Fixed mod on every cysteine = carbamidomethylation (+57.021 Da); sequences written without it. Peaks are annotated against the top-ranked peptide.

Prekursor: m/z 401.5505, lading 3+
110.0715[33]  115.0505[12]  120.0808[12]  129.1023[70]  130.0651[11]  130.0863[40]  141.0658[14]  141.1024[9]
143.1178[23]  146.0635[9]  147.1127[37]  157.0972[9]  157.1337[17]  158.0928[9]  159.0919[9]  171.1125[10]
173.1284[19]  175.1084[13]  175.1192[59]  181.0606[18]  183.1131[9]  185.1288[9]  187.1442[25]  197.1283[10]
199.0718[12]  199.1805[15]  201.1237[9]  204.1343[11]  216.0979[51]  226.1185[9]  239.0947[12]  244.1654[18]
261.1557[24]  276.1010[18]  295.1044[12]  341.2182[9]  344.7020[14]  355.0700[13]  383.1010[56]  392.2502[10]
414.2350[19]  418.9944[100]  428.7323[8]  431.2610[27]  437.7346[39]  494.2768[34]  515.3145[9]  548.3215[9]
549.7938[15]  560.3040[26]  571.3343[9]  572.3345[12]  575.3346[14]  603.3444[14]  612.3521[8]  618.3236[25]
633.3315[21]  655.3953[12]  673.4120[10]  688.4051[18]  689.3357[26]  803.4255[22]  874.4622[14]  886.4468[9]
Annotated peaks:
mz,ion
129.1023,y1-H2O
216.0979,b2
130.0863,y1-NH3
437.7346,y9^2
147.1127,y1
494.2768,y10^2
431.2610,y5
560.3040,y6
261.1557,y3
803.4255,y8
414.2350,y5-NH3
688.4051,y7
549.7938,y11-NH3^2
874.4622,y9
344.7020,y7^2
199.0718,b2-NH3
204.1343,y2
428.7323,y9-H2O^2
Peptide call: SQLADKEGLGGK
Probability correct: 0.99
PTMs: none
Formula: C50H87N15O19
Calculated monoisotopic mass: 1201.6303 Da
Precursor error: -0.5 ppm
Matched intensity: 38%
Cleavages seen: 9 of 11
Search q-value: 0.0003
Source protein: non-chaperonin molecular chaperone ATPase (A0A0F7SXV6)
Protein positions: 587-598
Organism: Phaffia rhodozyma
Precursor neutral mass: 1201.630 Da
Residues whose order the peaks leave open: S1-Q2, G8-L9

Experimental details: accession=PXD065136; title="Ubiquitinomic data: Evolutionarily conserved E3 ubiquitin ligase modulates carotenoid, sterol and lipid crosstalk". organism=Phaffia rhodozyma. Sample details: strain: CBS 6938; material: cells; time: 12 h culture; extract: K-ε-GG ubiquitin remnant peptide enrichment. Protease: trypsin. Mass spectrometer: Q Exactive HF-X. Fragmentation method: HCD.